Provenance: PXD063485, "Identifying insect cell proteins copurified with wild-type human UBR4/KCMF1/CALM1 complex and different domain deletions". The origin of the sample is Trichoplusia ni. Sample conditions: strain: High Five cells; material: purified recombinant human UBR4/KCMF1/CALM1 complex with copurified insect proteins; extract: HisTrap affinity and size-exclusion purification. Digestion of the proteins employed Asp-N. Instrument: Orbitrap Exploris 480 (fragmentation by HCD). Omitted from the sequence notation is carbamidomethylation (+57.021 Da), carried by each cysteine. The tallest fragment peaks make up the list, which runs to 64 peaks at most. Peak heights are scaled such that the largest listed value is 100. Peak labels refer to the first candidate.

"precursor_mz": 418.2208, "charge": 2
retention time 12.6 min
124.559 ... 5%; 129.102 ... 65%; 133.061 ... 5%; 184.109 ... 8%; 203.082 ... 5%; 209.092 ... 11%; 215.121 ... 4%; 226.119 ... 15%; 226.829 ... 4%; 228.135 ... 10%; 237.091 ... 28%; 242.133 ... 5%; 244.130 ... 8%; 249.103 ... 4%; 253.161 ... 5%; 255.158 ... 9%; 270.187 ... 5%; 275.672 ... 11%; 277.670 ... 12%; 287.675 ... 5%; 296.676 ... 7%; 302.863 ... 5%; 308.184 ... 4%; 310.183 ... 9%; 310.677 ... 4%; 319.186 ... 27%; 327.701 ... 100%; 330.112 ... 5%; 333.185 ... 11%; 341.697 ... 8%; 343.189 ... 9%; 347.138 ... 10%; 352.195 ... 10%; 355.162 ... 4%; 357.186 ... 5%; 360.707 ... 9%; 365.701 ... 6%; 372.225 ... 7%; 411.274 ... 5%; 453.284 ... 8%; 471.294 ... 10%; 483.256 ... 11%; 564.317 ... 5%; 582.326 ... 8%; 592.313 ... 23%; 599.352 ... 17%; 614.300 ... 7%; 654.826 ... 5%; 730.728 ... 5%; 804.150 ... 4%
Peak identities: 237.091 y2+, 592.313 y5+, 599.352 b5+, 226.119 b2-H2O+, 347.138 y3-H2O+, 471.294 b4+, 352.195 y6-NH3++, 360.707 y6++, 582.326 b5-NH3+, 453.284 b4-H2O+, 244.130 b2+, 372.225 b3+, 365.701 b6++, 357.186 b6-NH3++
Rank 1: DKKVQMS, confident, 99%
Formula: C34H62N10O12S
Bond coverage: 6 of 6
Neutral mass: 834.427 Da